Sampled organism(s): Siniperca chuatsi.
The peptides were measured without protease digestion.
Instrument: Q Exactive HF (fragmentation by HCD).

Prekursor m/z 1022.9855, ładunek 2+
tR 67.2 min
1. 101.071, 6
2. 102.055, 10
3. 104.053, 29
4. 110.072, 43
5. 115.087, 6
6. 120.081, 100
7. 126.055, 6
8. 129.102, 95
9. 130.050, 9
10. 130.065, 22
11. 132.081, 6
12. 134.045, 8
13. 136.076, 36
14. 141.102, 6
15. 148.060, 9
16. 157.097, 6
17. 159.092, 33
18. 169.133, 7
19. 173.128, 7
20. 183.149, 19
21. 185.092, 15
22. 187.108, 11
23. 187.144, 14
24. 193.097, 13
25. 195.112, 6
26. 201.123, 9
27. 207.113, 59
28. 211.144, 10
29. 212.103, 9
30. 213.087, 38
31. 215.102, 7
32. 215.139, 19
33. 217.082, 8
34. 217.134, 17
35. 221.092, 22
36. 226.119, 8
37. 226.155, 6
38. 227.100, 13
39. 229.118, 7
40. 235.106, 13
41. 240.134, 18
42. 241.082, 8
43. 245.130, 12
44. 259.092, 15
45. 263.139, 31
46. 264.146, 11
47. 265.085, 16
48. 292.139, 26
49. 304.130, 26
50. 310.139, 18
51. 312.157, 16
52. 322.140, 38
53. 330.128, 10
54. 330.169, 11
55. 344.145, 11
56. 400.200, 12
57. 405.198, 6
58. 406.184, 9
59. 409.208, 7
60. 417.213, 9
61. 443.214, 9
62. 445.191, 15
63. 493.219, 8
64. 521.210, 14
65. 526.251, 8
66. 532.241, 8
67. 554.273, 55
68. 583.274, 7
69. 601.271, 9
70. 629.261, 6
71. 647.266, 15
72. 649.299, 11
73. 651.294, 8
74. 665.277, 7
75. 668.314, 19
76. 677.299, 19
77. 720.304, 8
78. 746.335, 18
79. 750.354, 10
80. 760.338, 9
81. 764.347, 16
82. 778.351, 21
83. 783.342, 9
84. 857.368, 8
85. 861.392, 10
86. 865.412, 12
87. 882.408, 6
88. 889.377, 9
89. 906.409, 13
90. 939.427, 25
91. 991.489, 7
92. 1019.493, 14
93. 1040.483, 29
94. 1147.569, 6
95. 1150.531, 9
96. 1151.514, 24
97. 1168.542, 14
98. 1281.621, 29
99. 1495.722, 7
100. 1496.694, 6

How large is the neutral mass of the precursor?
In daltons, 2043.956, from (m/z − 1.00728) × 2.

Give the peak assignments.
y2 +PF: 263.139
y3 +H: 400.200
y5 +PG: 554.273
y6 +N: 668.314
y7 +D: 783.342
y8 +V: 882.408
y9 +G: 939.427
y10 +T: 1040.483
y11 +Q: 1168.542
y12 +I: 1281.621
y14 +DV: 1495.722
b2 +GY: 221.092
b3 +T: 322.140
b6 +LDD: 665.277
b7 +V: 764.347
y2-H2O: 245.130
y6-NH3: 651.294
y11-H2O: 1150.531
y11-NH3: 1151.514
b3-H2O: 304.130
b4-H2O: 417.213
b5-H2O: 532.241
b6-H2O: 647.266
b7-H2O: 746.335
a2: 193.097
int(PGH): 292.139
int(TLD-H2O): 312.157
int(DDV): 330.128
int(TLD): 330.169
int(LDD): 344.145
int(NPGH): 406.184
int(LDDV): 443.214
int(TLDD): 445.191
Q immonium: 101.071
H immonium: 110.072
F immonium: 120.081
Y immonium: 136.076

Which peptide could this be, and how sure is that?
GYTLDDVIQTGVDNPGHPF
Confidence: firm
Other possibilities: none